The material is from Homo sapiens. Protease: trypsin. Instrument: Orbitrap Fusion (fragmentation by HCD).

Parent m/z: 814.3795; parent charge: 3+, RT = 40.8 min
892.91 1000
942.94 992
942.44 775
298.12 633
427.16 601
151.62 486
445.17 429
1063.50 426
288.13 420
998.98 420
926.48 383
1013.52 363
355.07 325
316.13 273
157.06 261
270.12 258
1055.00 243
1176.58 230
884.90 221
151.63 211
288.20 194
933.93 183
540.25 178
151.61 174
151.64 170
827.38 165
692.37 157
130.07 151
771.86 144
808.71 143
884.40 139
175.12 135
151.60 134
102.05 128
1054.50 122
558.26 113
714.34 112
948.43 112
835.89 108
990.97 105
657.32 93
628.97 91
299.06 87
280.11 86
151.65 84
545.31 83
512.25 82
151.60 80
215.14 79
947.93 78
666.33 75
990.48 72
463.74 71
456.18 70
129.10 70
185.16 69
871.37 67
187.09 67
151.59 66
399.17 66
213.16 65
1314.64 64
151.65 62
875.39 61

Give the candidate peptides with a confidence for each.
#1 EWEIVNQDNHYSPHFQEIR (0.99)

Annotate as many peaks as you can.
102.05: a1+
175.12: y1+
185.16: internal IV-CO
213.16: internal IV
288.13: a2+
288.20: y2+
298.12: b2-H2O+
316.13: b2+
427.16: b3-H2O+
445.17: b3+
463.74: y7++
540.25: b4-H2O+
545.31: y4+
558.26: b4+
657.32: b5+
666.33: y16+++
692.37: y5+
714.34: y11++
771.86: y12++
808.71: parent-NH3+++
827.38: y13-NH3++
835.89: y13++
875.39: b14++
884.40: y14-NH3++
884.90: y14-NH3++ 13C
892.91: y14++
926.48: y7+
933.93: y15-NH3++
942.44: y15++
942.94: y15++ 13C
990.48: y16-NH3++
990.97: y16-NH3++ 13C
998.98: y16++
1013.52: y8+
1054.50: y17-H2O++
1055.00: y17-NH3++
1063.50: y17++
1176.58: y9+